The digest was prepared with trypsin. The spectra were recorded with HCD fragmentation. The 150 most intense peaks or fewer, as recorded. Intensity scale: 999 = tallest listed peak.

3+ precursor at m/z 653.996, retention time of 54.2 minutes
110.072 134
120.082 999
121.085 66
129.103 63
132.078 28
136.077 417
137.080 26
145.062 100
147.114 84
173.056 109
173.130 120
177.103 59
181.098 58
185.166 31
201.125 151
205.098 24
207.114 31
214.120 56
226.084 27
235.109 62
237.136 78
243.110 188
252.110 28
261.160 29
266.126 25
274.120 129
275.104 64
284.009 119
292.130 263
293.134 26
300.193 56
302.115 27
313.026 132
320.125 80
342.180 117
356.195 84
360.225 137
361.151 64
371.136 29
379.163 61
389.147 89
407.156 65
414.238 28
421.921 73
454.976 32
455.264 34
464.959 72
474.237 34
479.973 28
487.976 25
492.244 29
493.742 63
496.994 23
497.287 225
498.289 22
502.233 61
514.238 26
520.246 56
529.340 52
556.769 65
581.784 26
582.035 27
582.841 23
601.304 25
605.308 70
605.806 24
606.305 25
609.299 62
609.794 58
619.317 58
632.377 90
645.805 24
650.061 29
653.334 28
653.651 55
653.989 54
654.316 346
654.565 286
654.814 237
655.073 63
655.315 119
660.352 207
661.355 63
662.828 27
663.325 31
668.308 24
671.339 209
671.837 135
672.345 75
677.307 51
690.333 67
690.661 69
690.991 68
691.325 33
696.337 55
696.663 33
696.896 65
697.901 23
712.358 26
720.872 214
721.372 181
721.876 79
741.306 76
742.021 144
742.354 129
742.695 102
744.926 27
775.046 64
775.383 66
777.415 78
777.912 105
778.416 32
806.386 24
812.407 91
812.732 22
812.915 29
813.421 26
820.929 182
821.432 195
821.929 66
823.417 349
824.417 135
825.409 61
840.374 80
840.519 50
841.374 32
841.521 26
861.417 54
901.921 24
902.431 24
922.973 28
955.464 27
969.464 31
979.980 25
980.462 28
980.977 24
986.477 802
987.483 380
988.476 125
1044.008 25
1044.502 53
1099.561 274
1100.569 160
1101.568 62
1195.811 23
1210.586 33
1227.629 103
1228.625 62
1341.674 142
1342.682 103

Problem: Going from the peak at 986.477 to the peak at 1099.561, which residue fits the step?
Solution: The gap comes to 113.084. The residue that fits is leucine or isoleucine (L/I), residue mass 113.084.

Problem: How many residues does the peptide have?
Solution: It has 16 residues.

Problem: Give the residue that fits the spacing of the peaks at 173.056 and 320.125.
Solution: The distance between the peaks is 147.069, which fits the residue mass of phenylalanine (F), 147.068.

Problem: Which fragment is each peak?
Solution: 147.114 is y1, 360.225 is y3, 497.287 is y4, 660.352 is y5, 823.417 is y6, 986.477 is y7, 493.742 is y7++, 1099.561 is y8, 1227.629 is y9, 1341.674 is y10, 671.339 is y10++, 720.872 is y11++, 777.415 is y12++, 820.929 is y13++, 922.973 is y15++, 173.056 is b2, 320.125 is b3, 407.156 is b4, 520.246 is b5, 619.317 is b6, 861.417 is b8, 129.103 is y1-H2O, 806.386 is y6-NH3, 969.464 is y7-NH3, 1210.586 is y9-NH3, 662.828 is y10-NH3++, 712.358 is y11-NH3++, 812.407 is y13-NH3++, 302.115 is b3-H2O, 389.147 is b4-H2O, 502.233 is b5-H2O, 601.304 is b6-H2O, 145.062 is a2, 292.130 is a3, 379.163 is a4, 173.130 is int(SL-CO), 177.103 is int(GF-CO), 201.125 is int(SL), 205.098 is int(GF), 207.114 is int(FS-CO), 214.120 is int(VN), 235.109 is int(FS), 243.110 is int(NQ), 252.110 is int(HN), 300.193 is int(SLV), 342.180 is int(VNQ), 356.195 is int(NQI), 414.238 is int(SLVN), 455.264 is int(LVNQ), 110.072 is imm H, 120.082 is imm F, 136.077 is imm Y, 121.085 is imm F M+1, 137.080 is imm Y M+1, 293.134 is a3 M+1, 498.289 is y4 M+1, 661.355 is y5 M+1, 663.325 is y10-NH3++ M+1, 671.837 is y10++ M+1, 721.372 is y11++ M+1, 721.876 is y11++ M+2, 777.912 is y12++ M+1, 778.416 is y12++ M+2, 812.915 is y13-NH3++ M+1, 813.421 is y13-NH3++ M+2, 821.432 is y13++ M+1, 821.929 is y13++ M+2, 824.417 is y6 M+1, 987.483 is y7 M+1, 1100.569 is y8 M+1, 1101.568 is y8 M+2, 1228.625 is y9 M+1, 1342.682 is y10 M+1

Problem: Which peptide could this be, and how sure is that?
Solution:
1. N[Deamidated]GFSLVNQIYYYHNVK (confidence 99%)